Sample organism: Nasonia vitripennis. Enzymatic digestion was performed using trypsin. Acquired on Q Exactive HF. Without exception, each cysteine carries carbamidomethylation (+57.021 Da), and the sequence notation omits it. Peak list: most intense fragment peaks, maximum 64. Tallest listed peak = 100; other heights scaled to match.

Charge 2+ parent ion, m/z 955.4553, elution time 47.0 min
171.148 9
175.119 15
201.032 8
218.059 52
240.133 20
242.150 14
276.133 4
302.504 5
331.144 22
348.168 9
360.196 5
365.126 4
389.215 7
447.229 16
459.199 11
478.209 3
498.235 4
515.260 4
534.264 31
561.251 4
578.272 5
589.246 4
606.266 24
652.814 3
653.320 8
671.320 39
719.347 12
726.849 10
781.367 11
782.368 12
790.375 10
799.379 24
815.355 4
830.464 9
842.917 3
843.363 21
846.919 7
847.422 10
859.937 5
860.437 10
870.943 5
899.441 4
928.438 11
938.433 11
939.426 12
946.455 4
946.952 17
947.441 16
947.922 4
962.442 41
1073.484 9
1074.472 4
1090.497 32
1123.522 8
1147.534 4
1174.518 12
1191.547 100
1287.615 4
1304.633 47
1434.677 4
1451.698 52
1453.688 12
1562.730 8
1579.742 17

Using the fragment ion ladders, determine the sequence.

The precursor sits at m/z 955.4553 with charge 2+, so the neutral mass is 1908.896 Da.

y ladder (C-terminus first), start = water + proton (19.018):
y1 175.119: +156.101 = R
y3 360.196: +185.077 = a gap that fits A + N, or G + Q (order open)
y4 447.229: +87.033 = S
y5 534.264: +87.035 = S
y6 671.320: +137.056 = H
y7 799.379: +128.059 = Q
y8 962.442: +163.063 = Y
y9 1090.497: +128.055 = Q
y10 1191.547: +101.050 = T
y11 1304.633: +113.086 = L/I
y12 1451.698: +147.065 = F
y13 1579.742: +128.044 = Q
Mass difference, last y ion to MH+: 330.16 = a gap that this step does not resolve

b ladder as read from the N-terminus, with a proton (1.007) as the base:
b2 218.059: +217.052 = a gap that fits C(+57.02) + G (order open)
b3 331.144: +113.085 = L/I
b4 459.199: +128.055 = Q
b5 606.266: +147.067 = F
b6 719.347: +113.081 = L/I

Together the steps give [217.052 Da]LQFLTQYQHSS[185.077 Da]R, with each open stretch written as its mass. Any L could be I.

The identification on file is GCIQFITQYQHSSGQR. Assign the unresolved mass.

217.052 = GC[+57.0215] (calculated 217.052)
185.077 = GQ (calculated 185.080)
Peptide mass: 1908.890 Da (calculated).

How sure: firm
Ion assignments:
1191.547  y10
218.059  b2
1451.698  y12
1304.633  y11
962.442  y8
671.320  y6
1090.497  y9
534.264  y5
799.379  y7
606.266  b5
331.144  b3
946.952  prec-NH3 2+
1579.742  y13
447.229  y4
175.119  y1
242.150  int. IQ
782.368  y7-NH3
719.347  b6
1174.518  y10-NH3
459.199  b4
781.367  y7-H2O
790.375  y13 2+
847.422  y14 2+ iso1
1073.484  y9-NH3
1562.730  y13-NH3
653.320  y6-H2O
389.215  int. IQF
846.919  y14 2+
360.196  y3
578.272  a5
589.246  b5-NH3
946.455  prec-H2O 2+
276.133  int. QF
1434.677  y12-NH3
1287.615  y11-NH3
652.814  y11 2+